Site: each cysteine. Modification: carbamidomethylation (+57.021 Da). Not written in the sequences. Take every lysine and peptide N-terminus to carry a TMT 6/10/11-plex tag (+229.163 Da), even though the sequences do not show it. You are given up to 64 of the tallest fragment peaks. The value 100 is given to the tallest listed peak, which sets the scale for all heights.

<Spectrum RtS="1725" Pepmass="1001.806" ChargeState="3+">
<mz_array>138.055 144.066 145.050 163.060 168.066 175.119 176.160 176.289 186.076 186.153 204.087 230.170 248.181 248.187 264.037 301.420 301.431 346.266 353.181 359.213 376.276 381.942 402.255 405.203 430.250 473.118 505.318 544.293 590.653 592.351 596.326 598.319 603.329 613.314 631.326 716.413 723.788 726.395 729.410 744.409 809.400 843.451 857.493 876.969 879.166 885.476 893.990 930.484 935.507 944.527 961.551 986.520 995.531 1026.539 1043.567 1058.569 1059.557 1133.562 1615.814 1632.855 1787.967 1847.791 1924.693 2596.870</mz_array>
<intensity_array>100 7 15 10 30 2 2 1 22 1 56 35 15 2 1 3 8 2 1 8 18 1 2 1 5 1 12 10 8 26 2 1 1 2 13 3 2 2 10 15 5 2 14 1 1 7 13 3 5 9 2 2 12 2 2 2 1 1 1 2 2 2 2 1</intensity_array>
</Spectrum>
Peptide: EANSLLSN[+1216.4229]HSEK (probable, 90%)
Formula: C116[13C]8H205N21[15N]2O61; Theoretical neutral mass: 3002.3855 Da; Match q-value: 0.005; Protein match: Laminin subunit alpha-1 (Lama1, P19137); Taxon: Mus musculus; Measured neutral mass: 3002.396 Da; Stretches of unproven order: none
Peak labels: 138.055 oxonium HexNAc fragment | 144.066 oxonium HexNAc fragment | 168.066 oxonium HexNAc-2H2O | 186.076 oxonium HexNAc-H2O | 204.087 oxonium HexNAc | 230.170 tag ion | 359.213 b1 | 376.276 y1 | 402.255 a2 | 430.250 b2 | 505.318 y2 | 544.293 b3 | 592.351 y3 | 596.326 Y0(3+) | 598.319 b9(2+) | 603.329 a4 | 613.314 b4-H2O | 631.326 b4 | 716.413 a5 | 726.395 b5-H2O | 729.410 y4 | 744.409 b5 | 843.451 y5 | 857.493 b6 | 893.990 Y0(2+) | 930.484 y6 | 944.527 b7 | 995.531 Y1(2+) | 1026.539 y7-NH3 | 1043.567 y7 | 1058.569 b8

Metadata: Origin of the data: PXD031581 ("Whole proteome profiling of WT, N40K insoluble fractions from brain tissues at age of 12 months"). Source organism: Mus musculus. Protease used: trypsin. Instrument = Q Exactive HF; fragmentation = HCD.